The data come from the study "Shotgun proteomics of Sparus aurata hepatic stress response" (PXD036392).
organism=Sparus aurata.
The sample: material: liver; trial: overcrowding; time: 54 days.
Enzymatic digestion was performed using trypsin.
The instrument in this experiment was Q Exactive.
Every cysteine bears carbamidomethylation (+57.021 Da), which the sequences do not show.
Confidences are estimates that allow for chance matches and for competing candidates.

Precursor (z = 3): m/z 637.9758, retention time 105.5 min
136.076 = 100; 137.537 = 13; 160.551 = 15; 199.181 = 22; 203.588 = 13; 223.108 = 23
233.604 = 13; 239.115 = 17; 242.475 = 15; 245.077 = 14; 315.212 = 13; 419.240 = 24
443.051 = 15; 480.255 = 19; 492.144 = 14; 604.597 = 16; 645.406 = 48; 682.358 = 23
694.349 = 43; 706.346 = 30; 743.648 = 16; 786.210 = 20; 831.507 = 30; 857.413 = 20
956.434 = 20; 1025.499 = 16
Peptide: HTIQVDYVSYMDEIAK (confidence 90%)
Error: -1.5 ppm; Neutral mass: 1910.906 Da; Order not fixed by the main ion series: H1-T2, I3-Q4, V5-D6, S9-Y10, M11-K16
Ions assigned: 136.08 = immonium Y; 239.12 = b2; 245.08 = internal DE; 480.26 = b4; 694.35 = b6; 706.35 = y6; 857.41 = b7; 956.43 = y8; 1025.50 = b9-H2O